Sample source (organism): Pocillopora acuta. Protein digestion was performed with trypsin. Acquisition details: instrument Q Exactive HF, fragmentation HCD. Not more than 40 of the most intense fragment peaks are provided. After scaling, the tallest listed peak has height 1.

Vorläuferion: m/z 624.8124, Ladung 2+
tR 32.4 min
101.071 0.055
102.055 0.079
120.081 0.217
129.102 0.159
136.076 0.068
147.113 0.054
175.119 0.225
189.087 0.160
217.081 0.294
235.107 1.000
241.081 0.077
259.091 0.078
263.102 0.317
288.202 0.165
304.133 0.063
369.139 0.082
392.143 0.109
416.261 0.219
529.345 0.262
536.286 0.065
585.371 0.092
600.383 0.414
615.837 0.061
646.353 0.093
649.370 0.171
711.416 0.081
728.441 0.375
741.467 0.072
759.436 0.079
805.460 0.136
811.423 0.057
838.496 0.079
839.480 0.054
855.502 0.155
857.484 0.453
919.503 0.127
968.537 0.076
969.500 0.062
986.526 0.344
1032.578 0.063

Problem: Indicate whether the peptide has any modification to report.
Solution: Nope.

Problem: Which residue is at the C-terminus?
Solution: It is arginine (R).

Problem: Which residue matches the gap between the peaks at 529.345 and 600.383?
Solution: Spacing 71.038 -> alanine (A), residue mass 71.037.

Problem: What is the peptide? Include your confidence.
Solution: DFEEQALQLR
Certainty: 99%

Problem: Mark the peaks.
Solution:
| m/z | ion |
|---|---|
| 235.107 | a2 |
| 857.484 | y7 |
| 600.383 | y5 |
| 728.441 | y6 |
| 986.526 | y8 |
| 263.102 | b2 |
| 529.345 | y4 |
| 175.119 | y1 |
| 416.261 | y3 |
| 120.081 | F immonium |
| 288.202 | y2 |
| 392.143 | b3 |
| 711.416 | y6-NH3 |
| 102.055 | E immonium |
| 259.091 | int. EE |
| 241.081 | int. EE-H2O |
| 969.500 | y8-NH3 |
| 101.071 | Q immonium |
| 839.480 | y7-H2O |
Likely also present: SELNGVIM[+15.9949]TLR/2 at m/z 624.83, with b2 217.081, y4 536.286, y5 649.370, y7 805.460, y8 919.503